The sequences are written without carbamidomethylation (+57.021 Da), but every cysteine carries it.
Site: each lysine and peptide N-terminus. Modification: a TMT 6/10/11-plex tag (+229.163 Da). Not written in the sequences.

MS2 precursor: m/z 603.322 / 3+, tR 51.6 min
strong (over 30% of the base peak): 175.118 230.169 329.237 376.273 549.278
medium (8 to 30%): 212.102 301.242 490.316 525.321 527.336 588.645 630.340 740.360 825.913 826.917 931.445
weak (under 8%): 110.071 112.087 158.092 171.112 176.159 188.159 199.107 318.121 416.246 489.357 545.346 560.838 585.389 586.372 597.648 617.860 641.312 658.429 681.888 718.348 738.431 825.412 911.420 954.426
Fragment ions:
y1 +R: 175.118
y4 +LTC: 549.278
y11++: 641.312
y13++ +PT: 740.360
b1 +V: 329.237
b3 +PT: 527.336
b5 +PN: 738.431
y1-NH3: 158.092
y2-NH3: 318.121
y8-NH3: 954.426
a1: 301.242
precursor-NH3+++: 597.648
immonium R-NH3: 112.087
intact tag: 230.169
Call: VPTPNVSVVDLTCR + a sodium ion in place of a proton (+21.982 Da) (site open) (0.40)
Neutral mass: 1806.944 Da

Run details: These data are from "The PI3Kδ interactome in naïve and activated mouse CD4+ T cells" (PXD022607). The sample is from Mus musculus. Experimental condition: material: CD4+ T cell blasts; extract: streptavidin affinity purification; mixed: p110δ-AviTag vs control pull-down, unstimulated vs TCR-stimulated. Digestion of the proteins employed trypsin. The spectra come from Q Exactive Plus, and fragmentation was by HCD.